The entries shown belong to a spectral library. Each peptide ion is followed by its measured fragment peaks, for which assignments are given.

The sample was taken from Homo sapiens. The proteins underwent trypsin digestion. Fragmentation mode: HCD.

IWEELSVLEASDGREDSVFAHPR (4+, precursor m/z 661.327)
102.055  12 (imm. E)
120.081  18 (imm. F)
130.065  11
132.081  9
141.102  71
159.092  19 (imm. W)
159.113  10
187.087  13
211.943  9
211.954  12
215.139  18 (int EL-CO)
241.082  9 (int EE-H2O)
243.134  17 (int EL)
259.092  21 (int EE)
272.176  48
300.171  48 (b2)
316.129  12 (int WE)
423.186  11
441.199  10
445.172  12 (int WEE)
480.268  12 (y4)
558.258  11 (b4)
627.338  24 (y5)
629.307  9
635.818  25 (y11(2+))
640.323  10
693.332  11 (y12(2+))
693.833  13 (y12(2+)+i)
736.849  44 (y13(2+))
741.357  24
772.367  88 (y14(2+))
827.879  15 (y15-H2O(2+))
836.888  100 (y15(2+))
839.430  11 (b7-H2O)
893.430  100 (y16(2+))
942.964  29 (y17(2+))
986.481  54 (y18(2+))
1043.018  14 (y19(2+))
1043.525  25 (y19(2+)+i)
1107.536  12 (y20(2+))
Probability: 0.99

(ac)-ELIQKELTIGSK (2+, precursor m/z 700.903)
102.054  14 (imm. E)
119.573  13
120.080  28
129.102  37 (y1-H2O)
136.074  21
144.065  14 (a1)
147.112  28 (y1)
175.118  18
197.128  17 (int LT-H2O)
212.138  15
213.085  17
215.138  33 (int LT)
227.174  14 (int LI)
234.144  27 (y2)
239.136  32
243.132  20 (int EL)
249.121  15
257.149  79 (a2)
267.133  26 (b2-H2O)
285.144  100 (b2)
291.166  57 (y3)
398.230  16 (b3)
404.249  31 (y4)
505.297  18 (y5)
579.364  15
579.875  24
683.398  26
691.895  70 (p-H2O(2+))
736.368  20
747.427  40 (y7)
851.387  47
852.406  30
864.415  15
875.520  67 (y8)
964.499  17
1003.577  74 (y9)
1004.599  19
1035.529  20
1116.660  52 (y10)
1117.686  23
Probability: 0.99